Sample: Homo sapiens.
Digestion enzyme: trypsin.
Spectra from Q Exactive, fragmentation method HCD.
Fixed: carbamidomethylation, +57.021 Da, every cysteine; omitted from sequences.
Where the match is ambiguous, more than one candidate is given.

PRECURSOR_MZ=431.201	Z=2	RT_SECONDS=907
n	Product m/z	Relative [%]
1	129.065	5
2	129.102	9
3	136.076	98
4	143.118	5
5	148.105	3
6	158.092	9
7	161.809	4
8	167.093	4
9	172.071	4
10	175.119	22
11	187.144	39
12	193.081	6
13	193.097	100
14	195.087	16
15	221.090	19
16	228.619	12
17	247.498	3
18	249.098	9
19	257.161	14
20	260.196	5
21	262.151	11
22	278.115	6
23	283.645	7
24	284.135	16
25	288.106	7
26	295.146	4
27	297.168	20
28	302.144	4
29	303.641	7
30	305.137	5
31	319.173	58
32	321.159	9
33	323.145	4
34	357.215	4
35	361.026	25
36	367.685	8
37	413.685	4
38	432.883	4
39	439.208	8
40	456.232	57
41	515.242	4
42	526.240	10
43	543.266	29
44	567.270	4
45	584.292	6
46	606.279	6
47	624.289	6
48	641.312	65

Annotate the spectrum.
* 175.119 = y(1)
* 262.151 = y(2)
* 319.173 = y(3)
* 456.232 = y(4)
* 228.619 = y(4) 2+
* 584.292 = y(5)
* 641.312 = y(6)
* 321.159 = y(6) 2+
* 221.090 = b(2)
* 278.115 = b(3)
* 158.092 = y(1)-NH3
* 302.144 = y(3)-NH3
* 439.208 = y(4)-NH3
* 283.645 = y(5)-H2O 2+
* 284.135 = y(5)-NH3 2+
* 624.289 = y(6)-NH3
* 193.097 = a(2)
* 167.093 = int HG-CO
* 195.087 = int HG
* 323.145 = int GQH
* 136.076 = imm. Y

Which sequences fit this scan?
{"GYGQHGSR": 0.99}

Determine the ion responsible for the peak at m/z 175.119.
The ion observed at m/z 175.119 is y(1). It represents the last residue (R), charge 1+.

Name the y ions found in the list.
y1, y2, y3, y4, y5 and y6.

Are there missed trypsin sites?
None present.